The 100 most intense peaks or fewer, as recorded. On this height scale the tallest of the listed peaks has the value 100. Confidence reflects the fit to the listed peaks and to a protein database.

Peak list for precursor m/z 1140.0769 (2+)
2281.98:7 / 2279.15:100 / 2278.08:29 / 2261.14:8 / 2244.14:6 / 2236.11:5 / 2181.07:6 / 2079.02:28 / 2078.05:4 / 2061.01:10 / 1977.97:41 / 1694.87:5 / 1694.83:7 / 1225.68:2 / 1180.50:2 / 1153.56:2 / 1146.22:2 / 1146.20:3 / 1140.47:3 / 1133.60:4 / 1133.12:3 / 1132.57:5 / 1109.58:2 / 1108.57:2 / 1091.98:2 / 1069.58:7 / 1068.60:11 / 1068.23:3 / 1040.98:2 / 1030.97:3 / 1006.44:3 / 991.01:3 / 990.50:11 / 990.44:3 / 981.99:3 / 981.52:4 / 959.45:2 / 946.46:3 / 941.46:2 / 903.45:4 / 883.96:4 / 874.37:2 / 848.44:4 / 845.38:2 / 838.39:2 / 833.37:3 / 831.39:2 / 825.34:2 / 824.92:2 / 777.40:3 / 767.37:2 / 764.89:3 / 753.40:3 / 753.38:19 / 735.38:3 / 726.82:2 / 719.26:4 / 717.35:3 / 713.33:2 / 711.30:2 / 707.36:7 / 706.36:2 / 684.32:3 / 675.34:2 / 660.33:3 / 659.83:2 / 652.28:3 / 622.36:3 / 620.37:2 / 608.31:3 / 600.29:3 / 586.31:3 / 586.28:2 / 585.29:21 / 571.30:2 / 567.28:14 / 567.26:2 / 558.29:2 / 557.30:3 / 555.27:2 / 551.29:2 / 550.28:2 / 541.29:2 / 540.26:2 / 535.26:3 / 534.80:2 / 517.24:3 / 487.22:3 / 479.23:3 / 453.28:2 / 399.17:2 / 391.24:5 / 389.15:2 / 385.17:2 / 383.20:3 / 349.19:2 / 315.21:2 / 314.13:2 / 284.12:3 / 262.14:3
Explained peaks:
- y3, 391.24
- y5, 706.36
- y6, 777.40
- y9, 1108.57
- y15, 1694.87
- y18, 1977.97
- y19, 2079.02
- b6, 585.29
- b8, 753.38
- y19-H2O, 2061.01
- b6-H2O, 567.28
- b8-H2O, 735.38
- b12-H2O, 1153.56
- a6, 557.30
- precursor, 2279.15
- internal-PDA, 284.12
- internal-TPDA, 385.17
- y9 iso1, 1109.58
Leading candidate: VTTPDAPAPYSAALFAEWFPK - 0.90
Mods: none
Elemental formula: C110H155N23O30
Backbone bonds with an ion: 8 of 20
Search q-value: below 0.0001
Protein: Pyruvate dehydrogenase complex E1 component subunit beta (D1631_06545, A0A3M7THD6)
Precursor neutral mass: 2278.139 Da
Order not shown by the fragments: V1-T2, P4-A6, P7-A8, P9-A12, A13-F15, E17-W18, F19-K21

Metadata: Organism: Chryseobacterium nematophagum. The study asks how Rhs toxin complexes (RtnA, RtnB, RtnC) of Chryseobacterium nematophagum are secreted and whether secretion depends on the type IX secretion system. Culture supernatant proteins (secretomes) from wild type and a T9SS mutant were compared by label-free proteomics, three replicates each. Conditions of this sample: material: culture supernatant (secreted proteins); time: overnight culture; extract: TCA precipitation. The digestion used trypsin. Mass spectrometer: timsTOF HT.